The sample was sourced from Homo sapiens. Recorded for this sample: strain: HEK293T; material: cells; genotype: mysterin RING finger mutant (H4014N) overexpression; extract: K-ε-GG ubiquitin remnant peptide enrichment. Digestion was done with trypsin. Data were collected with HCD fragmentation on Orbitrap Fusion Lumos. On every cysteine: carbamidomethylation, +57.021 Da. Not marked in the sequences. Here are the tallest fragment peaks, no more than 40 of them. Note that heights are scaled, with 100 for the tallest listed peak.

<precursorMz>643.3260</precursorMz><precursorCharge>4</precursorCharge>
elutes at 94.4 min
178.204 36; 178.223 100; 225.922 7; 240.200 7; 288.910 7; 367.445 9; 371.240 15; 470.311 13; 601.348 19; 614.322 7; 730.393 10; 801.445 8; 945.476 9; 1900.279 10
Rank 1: LNHNDWIK(+114.04)QYETLAEMVVPR [0.60]
Observed mass: 2569.275 Da
Fragment ions: y3 at 371.240 | y4 at 470.311 | y5 at 601.348 | y6 at 730.393